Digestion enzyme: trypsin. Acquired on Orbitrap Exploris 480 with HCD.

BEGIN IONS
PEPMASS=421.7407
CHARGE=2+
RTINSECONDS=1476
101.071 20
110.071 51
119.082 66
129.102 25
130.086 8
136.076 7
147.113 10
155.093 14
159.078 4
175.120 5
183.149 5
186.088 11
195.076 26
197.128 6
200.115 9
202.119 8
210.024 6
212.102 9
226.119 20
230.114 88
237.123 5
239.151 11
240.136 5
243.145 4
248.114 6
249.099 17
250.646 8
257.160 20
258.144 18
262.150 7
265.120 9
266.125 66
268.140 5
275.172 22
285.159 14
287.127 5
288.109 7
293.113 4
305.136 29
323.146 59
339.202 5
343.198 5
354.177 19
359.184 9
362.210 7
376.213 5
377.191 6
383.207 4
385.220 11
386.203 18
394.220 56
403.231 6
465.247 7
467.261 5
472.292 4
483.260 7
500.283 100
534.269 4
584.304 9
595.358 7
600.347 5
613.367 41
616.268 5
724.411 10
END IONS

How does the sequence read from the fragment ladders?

Charge 2+ and m/z 421.7407 put the neutral mass of the precursor at 841.467 Da.

We read the y series from the C-terminus, starting from water plus a proton (19.018):
y1 147.113: +128.095 = K
y2 275.172: +128.059 = Q
y3 403.231: +128.059 = Q
y4 500.283: +97.052 = P
y5 613.367: +113.084 = L/I
Between the last y ion and the whole peptide (MH+): 229.11 = possibly Q + T

b ions in order from the N-terminus, measured from a proton (1.007):
b2 230.114: +229.107 = possibly Q + T
b3 343.198: +113.084 = L/I

Putting the steps together: (229.107 Da)LPQQK. This is not a full sequence. L = Leu or Ile.

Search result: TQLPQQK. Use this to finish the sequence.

229.107 Da is TQ, whose residues add up to 229.106.
Total: 841.466 Da calculated, 841.467 Da from the precursor.

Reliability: 0.99
Labelled peaks:
mz,ion
500.283,y4
230.114,b2
613.367,y5
129.102,y1-H2O
275.172,y2
101.071,immonium Q
257.160,y2-H2O
354.177,internal PQQ
258.144,y2-NH3
386.203,y3-NH3
385.220,y3-H2O
147.113,y1
212.102,b2-H2O
202.119,a2
130.086,y1-NH3
250.646,y4++
483.260,y4-NH3
403.231,y3
467.261,internal QLPQ
343.198,b3
339.202,internal QLP